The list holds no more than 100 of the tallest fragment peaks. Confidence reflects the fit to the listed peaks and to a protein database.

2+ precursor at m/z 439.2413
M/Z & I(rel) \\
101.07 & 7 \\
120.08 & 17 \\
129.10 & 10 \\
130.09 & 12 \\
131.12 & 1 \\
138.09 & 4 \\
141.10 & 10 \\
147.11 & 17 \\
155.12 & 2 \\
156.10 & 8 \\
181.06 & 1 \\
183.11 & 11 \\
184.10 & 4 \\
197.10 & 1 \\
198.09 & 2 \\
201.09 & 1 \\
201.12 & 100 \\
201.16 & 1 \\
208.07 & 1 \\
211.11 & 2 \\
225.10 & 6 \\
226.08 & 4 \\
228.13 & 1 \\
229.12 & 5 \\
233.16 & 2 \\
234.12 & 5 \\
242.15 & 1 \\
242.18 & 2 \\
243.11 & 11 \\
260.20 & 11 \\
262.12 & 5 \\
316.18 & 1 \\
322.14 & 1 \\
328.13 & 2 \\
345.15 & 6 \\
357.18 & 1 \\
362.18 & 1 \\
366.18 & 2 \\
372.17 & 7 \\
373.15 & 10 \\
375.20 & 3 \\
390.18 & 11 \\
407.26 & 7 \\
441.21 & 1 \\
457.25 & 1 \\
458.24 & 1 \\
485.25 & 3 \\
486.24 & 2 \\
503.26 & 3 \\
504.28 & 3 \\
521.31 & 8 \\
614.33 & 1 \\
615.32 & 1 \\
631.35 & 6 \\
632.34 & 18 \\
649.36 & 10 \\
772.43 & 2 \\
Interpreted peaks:
147.11 → y1+
260.20 → y2+
407.26 → y3+
521.31 → y4+
649.36 → y5+
229.12 → b2+
129.10 → y1-H2O+
130.09 → y1-NH3+
242.18 → y2-H2O+
504.28 → y4-NH3+
632.34 → y5-NH3+
211.11 → b2-H2O+
201.12 → a2+
234.12 → NF-CO internal
242.15 → LQ internal
243.11 → QN internal
262.12 → NF internal
375.20 → NFL internal
390.18 → QNF internal
503.26 → LQNF internal
101.07 → Q immonium
120.08 → F immonium
Candidate sequences:
* DLQNFLK, probability 0.99
Modified residues: none; Calculated mass: 876.4705 Da; Intensity explained: 71%; Bond coverage: 5 of 6; Protein match: Protein S100-A9 (S100A9, P06702); Measured neutral mass: 876.468 Da

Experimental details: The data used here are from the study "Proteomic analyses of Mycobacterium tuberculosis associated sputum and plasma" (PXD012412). The study's record names Mycobacterium tuberculosis and Homo sapiens. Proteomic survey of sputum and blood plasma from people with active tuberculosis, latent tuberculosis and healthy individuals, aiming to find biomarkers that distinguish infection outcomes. The sample: extract: FASP tryptic digest. Cleavage enzyme: trypsin. Spectra were recorded on Q Exactive using HCD fragmentation.